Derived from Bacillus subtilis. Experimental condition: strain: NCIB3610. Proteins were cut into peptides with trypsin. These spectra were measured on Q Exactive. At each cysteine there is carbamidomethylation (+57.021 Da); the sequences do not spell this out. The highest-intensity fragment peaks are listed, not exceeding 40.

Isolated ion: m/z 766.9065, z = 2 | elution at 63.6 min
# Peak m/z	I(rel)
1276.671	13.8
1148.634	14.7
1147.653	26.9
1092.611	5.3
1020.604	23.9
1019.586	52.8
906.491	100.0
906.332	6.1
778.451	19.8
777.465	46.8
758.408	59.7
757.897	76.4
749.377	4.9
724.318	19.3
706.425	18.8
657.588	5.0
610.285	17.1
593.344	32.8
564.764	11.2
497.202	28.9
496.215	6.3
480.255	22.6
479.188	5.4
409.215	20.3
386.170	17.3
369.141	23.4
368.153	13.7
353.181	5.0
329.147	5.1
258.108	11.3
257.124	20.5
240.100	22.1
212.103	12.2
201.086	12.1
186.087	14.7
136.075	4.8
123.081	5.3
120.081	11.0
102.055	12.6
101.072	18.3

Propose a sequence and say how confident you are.
QGAEQIEAILASFR, 99%

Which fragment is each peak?
* 101.072 = a1
* 102.055 = immonium E
* 120.081 = immonium F
* 186.087 = b2
* 201.086 = internal AE
* 240.100 = b3-NH3
* 257.124 = b3
* 258.108 = internal EQ
* 329.147 = internal AEQ
* 368.153 = b4-H2O
* 369.141 = b4-NH3
* 386.170 = b4
* 409.215 = y3
* 480.255 = y4
* 496.215 = b5-H2O
* 497.202 = b5-NH3
* 593.344 = y5
* 610.285 = b6-NH3
* 706.425 = y6
* 757.897 = precursor-H2O(2+)
* 758.408 = precursor-NH3(2+)
* 777.465 = y7
* 906.491 = y8
* 1019.586 = y9
* 1147.653 = y10
* 1276.671 = y11

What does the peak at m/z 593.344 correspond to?
Ion: y5. m/z: 593.344. Corresponds to the last 5 residues (LASFR), charge 1+.

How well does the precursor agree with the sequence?
The calculated m/z comes out at 766.9070, for an error of -0.7 ppm.

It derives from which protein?
Phosphoglucomutase (pgcA, P18159), residues 467 to 480.

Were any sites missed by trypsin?
No, none.